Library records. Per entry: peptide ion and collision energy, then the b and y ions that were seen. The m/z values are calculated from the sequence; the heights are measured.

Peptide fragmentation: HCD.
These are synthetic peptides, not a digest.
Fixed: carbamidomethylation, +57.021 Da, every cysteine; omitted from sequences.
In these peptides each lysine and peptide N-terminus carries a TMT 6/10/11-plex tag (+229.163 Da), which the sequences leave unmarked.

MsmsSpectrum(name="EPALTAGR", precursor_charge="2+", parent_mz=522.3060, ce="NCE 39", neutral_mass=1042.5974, msms={175.119: (320, "y1"), 232.140: (30, "y2"), 303.178: (50, "y3"), 343.203: (30, "y7(2+)"), 359.213: (779, "b1"), 404.225: (40, "y4"), 456.266: (40, "b2"), 517.309: (60, "y5"), 527.303: (260, "b3"), 588.346: (40, "y6"), 640.387: (260, "b4"), 685.399: (999, "y7"), 741.434: (140, "b5"), 812.472: (80, "b6"), 869.493: (110, "b7")})

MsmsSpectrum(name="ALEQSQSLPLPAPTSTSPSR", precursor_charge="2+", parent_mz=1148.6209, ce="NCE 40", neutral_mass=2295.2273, msms={175.119: (190, "y1"), 262.151: (20, "y2"), 301.207: (999, "b1"), 359.204: (230, "y3"), 414.291: (589, "b2"), 446.236: (170, "y4"), 543.334: (749, "b3"), 547.283: (70, "y5"), 634.315: (100, "y6"), 671.393: (450, "b4"), 735.363: (30, "y7"), 758.425: (290, "b5"), 832.416: (260, "y8"), 886.483: (380, "b6"), 903.453: (60, "y9"), 973.515: (500, "b7"), 1000.506: (420, "y10"), 1086.599: (230, "b8"), 1113.590: (50, "y11"), 1183.652: (30, "b9"), 1210.643: (500, "y12"), 1296.736: (60, "b10"), 1323.727: (70, "y13"), 1410.759: (70, "y14"), 1538.817: (30, "y15"), 1625.849: (30, "y16"), 1753.908: (20, "y17")})

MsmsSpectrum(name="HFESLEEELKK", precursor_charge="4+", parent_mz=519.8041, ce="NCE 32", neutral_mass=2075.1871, msms={184.118: (10, "b1(2+)"), 257.652: (50, "b2(2+)"), 322.174: (270, "b3(2+)"), 365.690: (420, "b4(2+)"), 367.229: (250, "b1"), 367.270: (170, "y2(2+)"), 376.276: (130, "y1"), 422.232: (40, "b5(2+)"), 423.812: (240, "y3(2+)"), 486.753: (100, "b6(2+)"), 488.334: (370, "y4(2+)"), 514.298: (100, "b2"), 551.274: (30, "b7(2+)"), 552.855: (789, "y5(2+)"), 615.796: (10, "b8(2+)"), 617.376: (999, "y6(2+)"), 643.340: (150, "b3"), 673.918: (180, "y7(2+)"), 717.434: (330, "y8(2+)"), 730.372: (280, "b4"), 781.956: (50, "y9(2+)"), 843.456: (80, "b5"), 972.499: (40, "b6")})

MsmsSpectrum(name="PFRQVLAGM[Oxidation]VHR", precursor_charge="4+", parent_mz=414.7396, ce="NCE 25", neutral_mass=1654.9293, msms={156.593: (85, "y2(2+)"), 175.119: (220, "y1"), 206.127: (85, "y3(2+)"), 279.644: (51, "y4(2+)"), 308.155: (68, "y5(2+)"), 312.178: (406, "y2"), 315.700: (51, "b3(2+)"), 343.674: (34, "y6(2+)"), 379.729: (102, "b4(2+)"), 411.246: (406, "y3"), 429.263: (339, "b5(2+)"), 474.291: (34, "b2"), 485.805: (339, "b6(2+)"), 494.613: (34, "b11(3+)"), 521.324: (220, "b7(2+)"), 549.835: (999, "b8(2+)"), 558.282: (17, "y4"), 615.303: (68, "y5"), 623.352: (271, "b9(2+)"), 672.887: (51, "b10(2+)"), 686.340: (51, "y6"), 741.416: (17, "b11(2+)")})

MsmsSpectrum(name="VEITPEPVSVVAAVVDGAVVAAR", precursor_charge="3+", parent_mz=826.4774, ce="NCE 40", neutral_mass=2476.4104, msms={175.119: (110, "y1"), 246.156: (30, "y2"), 317.193: (40, "y3"), 329.239: (40, "b1"), 416.262: (50, "y4"), 458.281: (120, "b2"), 515.330: (40, "y5"), 571.365: (110, "b3"), 586.367: (30, "y6"), 643.389: (440, "y7"), 672.413: (519, "b4"), 758.416: (160, "y8"), 857.484: (230, "y9"), 898.508: (999, "b6"), 956.552: (160, "y10"), 1027.589: (160, "y11"), 1094.630: (40, "b8"), 1098.627: (190, "y12"), 1181.661: (40, "b9"), 1197.695: (80, "y13"), 1280.730: (20, "b10"), 1383.795: (20, "y15")})

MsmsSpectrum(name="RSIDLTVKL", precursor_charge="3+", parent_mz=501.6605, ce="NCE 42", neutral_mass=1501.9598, msms={132.102: (50, "y1"), 193.639: (60, "b1(2+)"), 237.155: (110, "b2(2+)"), 293.697: (30, "b3(2+)"), 351.211: (999, "b4(2+)"), 407.753: (50, "b5(2+)"), 458.277: (90, "b6(2+)"), 473.303: (30, "b2"), 489.360: (410, "y2"), 507.811: (30, "b7(2+)"), 586.387: (40, "b3"), 588.428: (190, "y3"), 686.440: (10, "b8(2+)"), 689.476: (160, "y4"), 701.414: (160, "b4"), 802.560: (90, "y5"), 814.498: (30, "b5"), 915.546: (50, "b6"), 917.587: (20, "y6"), 1014.615: (30, "b7")})

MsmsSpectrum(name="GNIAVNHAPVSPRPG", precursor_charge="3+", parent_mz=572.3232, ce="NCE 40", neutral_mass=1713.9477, msms={173.092: (110, "y2"), 287.192: (30, "b1"), 355.203: (20, "y7(2+)"), 401.235: (220, "b2"), 426.246: (100, "y4"), 459.251: (30, "y9(2+)"), 468.267: (120, "b7(2+)"), 503.785: (30, "b8(2+)"), 513.278: (110, "y5"), 514.319: (400, "b3"), 552.312: (110, "b9(2+)"), 585.356: (709, "b4"), 612.346: (70, "y6"), 684.424: (420, "b5"), 709.399: (999, "y7"), 780.436: (210, "y8"), 798.467: (669, "b6"), 917.495: (40, "y9"), 1031.538: (20, "y10")})

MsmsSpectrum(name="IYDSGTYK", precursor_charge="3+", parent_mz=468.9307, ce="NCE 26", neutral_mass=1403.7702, msms={270.173: (30, "y2(2+)"), 320.697: (100, "y3(2+)"), 376.276: (649, "y1"), 506.318: (410, "b2"), 539.339: (999, "y2"), 621.345: (290, "b3"), 640.387: (310, "y3"), 697.408: (380, "y4"), 708.377: (100, "b4"), 765.398: (120, "b5"), 784.440: (30, "y5"), 899.467: (30, "y6")})

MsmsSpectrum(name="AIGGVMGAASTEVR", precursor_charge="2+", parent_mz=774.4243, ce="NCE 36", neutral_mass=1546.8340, msms={175.119: (549, "y1"), 274.187: (839, "y2"), 301.207: (999, "b1"), 403.230: (30, "y3"), 414.291: (420, "b2"), 471.313: (170, "b3"), 504.278: (30, "y4"), 528.334: (250, "b4"), 591.310: (50, "y5"), 627.403: (390, "b5"), 662.347: (50, "y6"), 733.384: (40, "y7"), 758.443: (200, "b6"), 790.405: (180, "y8"), 815.465: (200, "b7"), 886.502: (200, "b8"), 921.446: (190, "y9"), 957.539: (130, "b9"), 1020.514: (60, "y10"), 1044.571: (60, "b10"), 1077.536: (80, "y11"), 1134.557: (370, "y12"), 1145.619: (20, "b11"), 1247.641: (240, "y13"), 1274.661: (100, "b12")})

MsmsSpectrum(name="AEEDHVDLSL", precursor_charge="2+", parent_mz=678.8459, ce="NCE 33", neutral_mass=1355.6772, msms={110.071: (60, "Imm-H"), 219.134: (30, "y2"), 406.193: (370, "b5(2+)"), 455.727: (100, "b6(2+)"), 513.240: (999, "b7(2+)"), 559.292: (20, "b3"), 569.783: (130, "b8(2+)"), 613.299: (80, "b9(2+)"), 674.319: (110, "b4"), 811.378: (60, "b5"), 910.447: (10, "b6")})

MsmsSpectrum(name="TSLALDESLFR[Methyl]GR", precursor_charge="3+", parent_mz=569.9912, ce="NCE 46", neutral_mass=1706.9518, msms={175.119: (330, "y1"), 201.632: (20, "y3(2+)"), 232.140: (370, "y2"), 275.166: (40, "y4(2+)"), 331.218: (220, "b1"), 331.708: (50, "y5(2+)"), 375.224: (280, "y6(2+)"), 402.257: (30, "y3"), 418.250: (939, "b2"), 439.746: (420, "y7(2+)"), 497.259: (30, "y8(2+)"), 531.334: (999, "b3"), 549.326: (30, "y4"), 553.801: (20, "y9(2+)"), 589.320: (50, "y10(2+)"), 602.371: (959, "b4"), 645.862: (20, "y11(2+)"), 715.455: (110, "b5"), 749.442: (30, "y6"), 830.482: (230, "b6"), 878.484: (20, "y7"), 959.525: (40, "b7"), 1046.557: (40, "b8")})